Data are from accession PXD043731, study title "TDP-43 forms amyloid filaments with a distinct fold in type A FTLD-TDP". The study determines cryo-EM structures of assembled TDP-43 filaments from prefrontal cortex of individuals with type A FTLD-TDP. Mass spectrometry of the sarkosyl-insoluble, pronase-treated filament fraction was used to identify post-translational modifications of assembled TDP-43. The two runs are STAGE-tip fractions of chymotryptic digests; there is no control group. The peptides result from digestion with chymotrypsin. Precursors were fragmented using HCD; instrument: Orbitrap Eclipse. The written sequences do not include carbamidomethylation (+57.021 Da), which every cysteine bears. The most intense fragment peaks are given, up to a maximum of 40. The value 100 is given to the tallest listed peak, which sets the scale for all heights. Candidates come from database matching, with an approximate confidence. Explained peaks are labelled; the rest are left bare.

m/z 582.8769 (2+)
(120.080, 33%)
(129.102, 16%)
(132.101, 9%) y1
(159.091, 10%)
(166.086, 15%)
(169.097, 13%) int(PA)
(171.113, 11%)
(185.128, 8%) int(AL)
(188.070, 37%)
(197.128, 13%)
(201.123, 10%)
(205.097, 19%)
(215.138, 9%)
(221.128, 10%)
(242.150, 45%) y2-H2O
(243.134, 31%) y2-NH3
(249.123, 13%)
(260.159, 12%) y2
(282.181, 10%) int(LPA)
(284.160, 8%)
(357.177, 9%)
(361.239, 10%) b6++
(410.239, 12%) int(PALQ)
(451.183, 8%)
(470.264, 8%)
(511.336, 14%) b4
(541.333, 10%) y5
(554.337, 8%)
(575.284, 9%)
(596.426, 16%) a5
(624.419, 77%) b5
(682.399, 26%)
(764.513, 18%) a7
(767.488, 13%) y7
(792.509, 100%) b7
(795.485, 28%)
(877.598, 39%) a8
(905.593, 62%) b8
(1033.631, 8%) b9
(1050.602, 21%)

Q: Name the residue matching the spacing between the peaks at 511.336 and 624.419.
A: With a residue mass of 113.084, leucine or isoleucine (L/I) matches the gap of 113.083.

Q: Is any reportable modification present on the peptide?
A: No, nothing to report.

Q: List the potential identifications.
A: RQILLPALQL
Match confidence: 0.99